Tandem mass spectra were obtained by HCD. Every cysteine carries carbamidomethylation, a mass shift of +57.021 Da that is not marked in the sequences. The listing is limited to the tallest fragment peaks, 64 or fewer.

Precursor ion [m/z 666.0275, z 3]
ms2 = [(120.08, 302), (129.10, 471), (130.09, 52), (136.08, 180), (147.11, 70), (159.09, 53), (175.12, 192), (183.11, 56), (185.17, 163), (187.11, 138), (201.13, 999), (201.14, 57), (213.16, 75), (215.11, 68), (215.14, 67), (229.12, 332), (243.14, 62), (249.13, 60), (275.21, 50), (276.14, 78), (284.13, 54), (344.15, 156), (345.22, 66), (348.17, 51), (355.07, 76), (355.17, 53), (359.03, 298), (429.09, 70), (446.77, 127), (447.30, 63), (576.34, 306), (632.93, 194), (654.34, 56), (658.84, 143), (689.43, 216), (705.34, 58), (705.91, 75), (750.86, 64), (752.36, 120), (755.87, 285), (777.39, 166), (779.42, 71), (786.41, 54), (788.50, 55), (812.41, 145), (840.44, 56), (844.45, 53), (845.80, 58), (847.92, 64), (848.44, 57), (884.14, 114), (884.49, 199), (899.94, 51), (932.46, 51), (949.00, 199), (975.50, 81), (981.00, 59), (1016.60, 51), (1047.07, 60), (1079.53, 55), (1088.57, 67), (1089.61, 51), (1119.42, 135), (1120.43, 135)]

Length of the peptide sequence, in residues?
Length: 17 residues.

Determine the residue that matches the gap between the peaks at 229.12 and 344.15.
The gap equals 115.03 and corresponds to aspartate (D), which has a residue mass of 115.03.

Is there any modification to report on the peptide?
No.

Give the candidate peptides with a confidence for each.
VEDELHKEVEVIEATKK
Probability: 99%
Other candidates: none found

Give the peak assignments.
- 147.11: y1 +K
- 275.21: y2 +K
- 447.30: y4 +AT
- 576.34: y5 +E
- 689.43: y6 +I
- 345.22: y6 2+
- 788.50: y7 +V
- 1016.60: y9 +VE
- 705.91: y12 2+ +HKE
- 884.49: y15 2+ +DEL
- 949.00: y16 2+ +E
- 229.12: b2 +VE
- 344.15: b3 +D
- 1079.53: b9
- 654.34: b11 2+ +EV
- 129.10: y1-H2O
- 130.09: y1-NH3
- 215.14: y4-H2O 2+
- 705.34: b6-H2O
- 201.13: a2